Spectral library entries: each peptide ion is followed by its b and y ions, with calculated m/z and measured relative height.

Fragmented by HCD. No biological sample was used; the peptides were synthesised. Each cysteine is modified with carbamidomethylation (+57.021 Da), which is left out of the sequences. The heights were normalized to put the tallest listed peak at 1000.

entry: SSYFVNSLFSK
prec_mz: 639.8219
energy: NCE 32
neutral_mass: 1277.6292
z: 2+
n|mass/charge|rel. int.|Ion
1|147.113|72|y(1)
2|175.071|146|b(2)
3|234.145|215|y(2)
4|338.135|251|b(3)
5|348.190|20|y(6)++
6|381.213|337|y(3)
7|471.258|8|y(8)++
8|485.203|78|b(4)
9|494.297|93|y(4)
10|552.790|25|y(9)++
11|581.329|205|y(5)
12|584.271|18|b(5)
13|695.372|699|y(6)
14|794.441|1000|y(7)
15|941.509|962|y(8)
16|1104.572|246|y(9)
17|1191.604|11|y(10)

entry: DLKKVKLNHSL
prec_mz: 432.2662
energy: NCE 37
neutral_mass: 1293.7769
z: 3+
n|mass/charge|rel. int.|Ion
1|110.071|1000|H immonium
2|132.102|894|y(1)
3|219.134|998|y(2)
4|229.118|181|b(2)
5|292.164|35|y(5)++
6|356.193|542|y(3)
7|356.739|36|b(6)++
8|405.745|50|y(7)++
9|469.793|294|y(8)++
10|470.236|430|y(4)
11|470.303|112|b(8)++
12|485.308|168|b(4)
13|533.840|689|y(9)++
14|538.832|258|b(9)++
15|582.348|72|b(10)++
16|583.320|350|y(5)
17|590.382|41|y(10)++
18|711.415|446|y(6)
19|810.483|369|y(7)
20|938.578|177|y(8)
21|939.599|82|b(8)

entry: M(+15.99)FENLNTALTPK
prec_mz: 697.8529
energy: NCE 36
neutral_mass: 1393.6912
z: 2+
n|mass/charge|rel. int.|Ion
1|147.113|186|y(1)
2|244.166|1000|y(2)
3|295.111|374|b(2)
4|345.213|412|y(3)
5|424.154|289|b(3)
6|458.297|71|y(4)
7|529.334|93|y(5)
8|538.197|71|b(4)
9|630.382|100|y(6)
10|651.281|58|b(5)
11|744.425|197|y(7)
12|765.324|19|b(6)
13|857.509|93|y(8)
14|971.552|159|y(9)
15|1050.492|10|b(9)
16|1100.595|141|y(10)
17|1247.663|30|y(11)

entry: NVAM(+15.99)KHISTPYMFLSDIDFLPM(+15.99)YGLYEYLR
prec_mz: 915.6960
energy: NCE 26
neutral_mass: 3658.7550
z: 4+
n|mass/charge|rel. int.|Ion
1|175.119|63|y(1)
2|214.119|64|b(2)
3|285.156|30|b(3)
4|288.203|27|y(2)
5|432.191|24|b(4)
6|451.266|58|y(3)
7|499.758|17|b(9)++
8|538.774|18|y(8)++
9|550.611|31|b(14)+++
10|580.309|86|y(4)
11|612.292|20|y(9)++
12|629.816|52|b(11)++
13|660.818|1000|y(10)++
14|695.336|62|b(12)++
15|717.360|99|y(11)++
16|743.372|130|y(5)
17|768.871|119|b(13)++
18|810.429|48|b(7)
19|825.413|104|b(14)++
20|856.456|46|y(6)
21|868.929|32|b(15)++
22|897.461|79|b(8)
23|913.478|148|y(7)
24|926.442|136|b(16)++
25|1040.498|242|b(18)++
26|1076.541|146|y(8)
27|1114.032|147|b(19)++
28|1170.574|100|b(20)++
29|1223.577|45|y(9)
30|1320.629|369|y(10)

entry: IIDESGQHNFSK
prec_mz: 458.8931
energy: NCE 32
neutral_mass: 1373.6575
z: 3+
n|mass/charge|rel. int.|Ion
1|147.113|389|y(1)
2|227.175|120|b(2)
3|234.145|244|y(2)
4|381.213|108|y(3)
5|409.201|78|y(7)++
6|452.717|527|y(8)++
7|495.256|216|y(4)
8|517.239|219|y(9)++
9|574.752|1000|y(10)++
10|631.294|428|y(11)++
11|632.315|300|y(5)
12|817.395|224|y(7)
13|904.427|353|y(8)
14|1148.497|111|y(10)

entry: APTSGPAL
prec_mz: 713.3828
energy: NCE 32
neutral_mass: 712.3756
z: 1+
n|mass/charge|rel. int.|Ion
1|169.097|494|b(2)
2|203.139|55|y(2)
3|270.145|158|b(3)
4|300.192|1000|y(3)
5|357.177|110|b(4)
6|357.213|350|y(4)
7|414.198|400|b(5)
8|444.245|234|y(5)
9|511.251|143|b(6)
10|545.293|87|y(6)
11|582.288|254|b(7)
12|642.346|412|y(7)

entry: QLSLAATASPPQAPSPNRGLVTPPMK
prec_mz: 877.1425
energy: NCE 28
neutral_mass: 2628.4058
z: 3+
n|mass/charge|rel. int.|Ion
1|147.113|96|y(1)
2|242.150|356|b(2)
3|329.182|166|b(3)
4|472.259|579|y(4)
5|513.303|113|b(5)
6|573.307|99|y(5)
7|697.385|96|y(13)++
8|893.985|991|y(17)++
9|894.474|1000|b(18)++
10|937.501|636|y(18)++
11|973.020|463|y(19)++
12|1023.544|500|y(20)++
13|1059.062|581|y(21)++
14|1094.581|447|y(22)++
15|1151.123|137|y(23)++
16|1194.639|271|y(24)++

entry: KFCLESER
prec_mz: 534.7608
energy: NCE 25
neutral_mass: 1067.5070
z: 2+
n|mass/charge|rel. int.|Ion
1|175.119|172|y(1)
2|276.171|139|b(2)
3|391.194|134|y(3)
4|436.201|82|b(3)
5|470.713|54|y(7)++
6|520.236|102|y(4)
7|633.320|240|y(5)
8|793.351|768|y(6)
9|894.403|90|b(7)
10|940.419|1000|y(7)

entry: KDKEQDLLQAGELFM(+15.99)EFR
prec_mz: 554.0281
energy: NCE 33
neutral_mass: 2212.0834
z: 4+
n|mass/charge|rel. int.|Ion
1|175.119|972|y(1)
2|226.119|71|y(3)++
3|299.636|103|y(4)++
4|322.187|474|y(2)
5|366.865|156|b(9)+++
6|373.171|534|y(5)++
7|390.544|76|b(10)+++
8|429.713|216|y(6)++
9|451.230|565|y(3)
10|485.764|304|b(8)++
11|539.282|115|b(14)+++
12|549.793|635|b(9)++
13|585.312|225|b(10)++
14|598.265|1000|y(4)
15|613.822|320|b(11)++
16|678.344|694|b(12)++
17|678.834|407|y(11)++
18|734.886|242|b(13)++
19|735.376|194|y(12)++
20|745.334|949|y(5)
21|857.436|149|b(7)
22|858.418|327|y(6)
23|970.520|137|b(8)

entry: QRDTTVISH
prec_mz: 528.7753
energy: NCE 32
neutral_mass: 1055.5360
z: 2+
n|mass/charge|rel. int.|Ion
1|156.077|1000|y(1)
2|243.109|41|y(2)
3|351.182|15|b(6)++
4|356.193|23|y(3)
5|464.746|6|y(8)++
6|701.358|44|b(6)
7|901.474|409|b(8)
8|928.485|5|y(8)

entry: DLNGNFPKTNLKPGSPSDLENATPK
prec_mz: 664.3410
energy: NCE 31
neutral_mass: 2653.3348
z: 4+
n|mass/charge|rel. int.|Ion
1|147.113|204|y(1)
2|229.118|542|b(2)
3|244.166|773|y(2)
4|343.161|52|b(3)
5|345.213|86|y(3)
6|530.293|188|y(5)
7|536.269|145|y(10)++
8|607.812|106|b(11)++
9|656.823|493|y(13)++
10|659.336|405|y(6)
11|714.379|110|y(20)+++
12|752.394|56|y(21)+++
13|771.401|388|y(22)+++
14|772.420|239|y(7)
15|804.399|258|b(23)+++
16|809.415|1000|y(23)+++
17|884.957|77|y(17)++
18|886.442|61|b(8)
19|887.447|124|y(8)
20|941.968|122|b(18)++
21|974.479|87|y(9)
22|997.531|193|y(19)++
23|998.510|134|b(19)++
24|1071.532|179|y(10)
25|1215.585|52|y(12)
26|1312.638|265|y(13)